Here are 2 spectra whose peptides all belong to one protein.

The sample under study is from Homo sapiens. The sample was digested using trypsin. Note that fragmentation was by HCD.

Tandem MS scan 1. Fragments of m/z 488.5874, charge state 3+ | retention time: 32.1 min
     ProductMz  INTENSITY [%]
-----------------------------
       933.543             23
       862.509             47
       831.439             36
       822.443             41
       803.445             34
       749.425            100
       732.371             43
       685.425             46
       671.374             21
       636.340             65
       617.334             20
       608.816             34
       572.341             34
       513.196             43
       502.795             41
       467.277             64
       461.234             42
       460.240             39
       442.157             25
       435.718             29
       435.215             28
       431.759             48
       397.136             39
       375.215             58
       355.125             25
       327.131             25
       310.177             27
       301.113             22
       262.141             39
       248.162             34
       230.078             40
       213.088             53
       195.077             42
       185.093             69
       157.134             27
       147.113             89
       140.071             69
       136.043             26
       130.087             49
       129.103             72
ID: ETDNAAIIM(+15.99)KVDK
Match probability: 0.99
Interpreted peaks: 147.113 y1 | 262.141 y2 | 636.340 y5 | 749.425 y6 | 375.215 y6++ | 862.509 y7 | 431.759 y7++ | 933.543 y8 | 467.277 y8++ | 502.795 y9++ | 617.334 y11++ | 129.103 y1-H2O | 130.087 y1-NH3 | 572.341 y5-CH4SO | 685.425 y6-CH4SO | 608.816 y11-NH3++ | 213.088 b2-H2O | 442.157 b4-H2O | 513.196 b5-H2O | 732.371 p++ | 230.078 internal DN | 301.113 internal DNA

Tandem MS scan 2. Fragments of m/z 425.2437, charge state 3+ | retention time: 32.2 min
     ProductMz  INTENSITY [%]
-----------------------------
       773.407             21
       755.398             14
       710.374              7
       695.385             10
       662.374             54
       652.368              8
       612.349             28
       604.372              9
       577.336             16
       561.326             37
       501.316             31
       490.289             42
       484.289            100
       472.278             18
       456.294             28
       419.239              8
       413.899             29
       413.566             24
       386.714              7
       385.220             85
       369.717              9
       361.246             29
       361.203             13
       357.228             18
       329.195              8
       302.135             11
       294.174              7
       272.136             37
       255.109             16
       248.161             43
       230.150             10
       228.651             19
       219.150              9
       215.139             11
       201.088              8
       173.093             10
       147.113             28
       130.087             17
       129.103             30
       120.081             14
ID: N(+0.98)RLVQTAELTK
Match probability: 0.99
Interpreted peaks: 147.113 y1 | 248.161 y2 | 361.246 y3 | 490.289 y4 | 561.326 y5 | 662.374 y6 | 272.136 b2 | 385.220 b3 | 484.289 b4 | 612.349 b5 | 129.103 y1-H2O | 130.087 y1-NH3 | 230.150 y2-H2O | 472.278 y4-H2O | 773.407 y7-NH3 | 386.714 y7-H2O++ | 255.109 b2-NH3 | 695.385 b6-H2O | 357.228 a3 | 456.294 a4 | 419.239 p-H2O+++ | 173.093 internal TA | 201.088 internal AE | 215.139 internal LT | 302.135 internal TAE

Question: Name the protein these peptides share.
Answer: Glia maturation factor gamma (GMFG, O60234).

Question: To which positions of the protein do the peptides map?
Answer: ETDNAAIIMKVDK (26-38), NRLVQTAELTK (109-119).

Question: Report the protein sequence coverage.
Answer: The protein has 142 residues and they cover 24 of them (17%).